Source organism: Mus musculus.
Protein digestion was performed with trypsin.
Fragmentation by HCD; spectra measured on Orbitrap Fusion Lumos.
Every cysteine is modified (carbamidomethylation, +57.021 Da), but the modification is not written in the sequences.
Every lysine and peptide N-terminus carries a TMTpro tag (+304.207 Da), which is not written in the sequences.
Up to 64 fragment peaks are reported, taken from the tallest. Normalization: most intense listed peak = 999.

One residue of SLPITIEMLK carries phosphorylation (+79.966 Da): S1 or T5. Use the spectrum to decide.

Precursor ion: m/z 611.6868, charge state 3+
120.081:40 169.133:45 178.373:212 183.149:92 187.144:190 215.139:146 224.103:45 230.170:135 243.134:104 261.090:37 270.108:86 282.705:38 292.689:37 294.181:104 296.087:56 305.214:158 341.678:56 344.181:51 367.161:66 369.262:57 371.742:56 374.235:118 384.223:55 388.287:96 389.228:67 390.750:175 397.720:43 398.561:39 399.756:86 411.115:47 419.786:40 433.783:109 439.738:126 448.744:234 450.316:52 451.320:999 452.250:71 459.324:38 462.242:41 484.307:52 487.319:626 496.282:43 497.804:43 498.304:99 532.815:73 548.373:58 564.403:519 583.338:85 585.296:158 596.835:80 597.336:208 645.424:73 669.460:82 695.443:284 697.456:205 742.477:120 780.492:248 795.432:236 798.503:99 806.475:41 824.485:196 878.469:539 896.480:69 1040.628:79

Result: site S1, S[+79.9663]LPITIEMLK. b2 at 585.296 and b4 at 795.432 will fit S1 but will not fit T5.

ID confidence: 0.99
Peak assignments: 187.144 is int(IT-CO) | 215.139 is int(IT) | 243.134 is int(IE) | 261.090 is int(EM) | 282.705 is y2^2+ | 305.214 is whole tag | 344.181 is int(TIE) | 451.320 is y1 | 487.319 is b2-H3PO4 | 564.403 is y2 | 585.296 is b2 | 695.443 is y3 | 697.456 is b4-H3PO4 | 795.432 is b4 | 798.503 is b5-H3PO4 | 806.475 is y4-H2O | 824.485 is y4 | 878.469 is b5-H2O | 896.480 is b5 | 1040.628 is b7-H3PO4